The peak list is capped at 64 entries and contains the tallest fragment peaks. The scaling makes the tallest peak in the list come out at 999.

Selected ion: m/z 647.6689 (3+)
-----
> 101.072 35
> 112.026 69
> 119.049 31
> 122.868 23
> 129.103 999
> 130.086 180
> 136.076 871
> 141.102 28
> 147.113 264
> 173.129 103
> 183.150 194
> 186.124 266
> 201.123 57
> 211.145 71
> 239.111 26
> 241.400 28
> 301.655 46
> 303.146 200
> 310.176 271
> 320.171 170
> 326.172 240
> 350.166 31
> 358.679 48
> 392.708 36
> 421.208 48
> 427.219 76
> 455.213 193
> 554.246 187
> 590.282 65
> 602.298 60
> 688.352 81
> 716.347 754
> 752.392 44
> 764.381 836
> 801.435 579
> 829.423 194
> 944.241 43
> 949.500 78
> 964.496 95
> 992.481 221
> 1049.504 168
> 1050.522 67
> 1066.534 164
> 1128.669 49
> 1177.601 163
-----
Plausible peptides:
1. YRPQGNIYGKPIDEYK (confident, 99%)
Modifications: none
Chemical formula: C89H133N23O26
Calculated monoisotopic mass: 1939.9792 Da
Backbone bonds with an ion: 10 of 15
From protein: Urocanate hydratase (hutU, S5ZXF6)
Measured neutral mass: 1939.985 Da
Annotation: [(101.072, "imm(Q)"), (129.103, "y1-H2O"), (130.086, "y1-NH3"), (136.076, "imm(Y)"), (147.113, "y1"), (183.150, "int. PI-CO"), (186.124, "int. GK"), (211.145, "int. PI"), (301.655, "b5^2+"), (303.146, "b2-NH3"), (310.176, "y2"), (320.171, "b2"), (326.172, "int. PID"), (350.166, "b6-NH3^2+"), (358.679, "b6^2+"), (421.208, "y3-H2O"), (455.213, "int. PIDE"), (554.246, "y4"), (602.298, "b5"), (688.352, "a6"), (716.347, "b6"), (764.381, "y6"), (801.435, "a7"), (829.423, "b7"), (949.500, "y8"), (964.496, "a8"), (992.481, "b8"), (1049.504, "b9"), (1177.601, "b10")]

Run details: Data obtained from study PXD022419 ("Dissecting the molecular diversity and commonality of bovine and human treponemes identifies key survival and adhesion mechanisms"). The sample: organism: Treponema pedis; material: cell pellet. Protease: trypsin. Instrument | Q Exactive.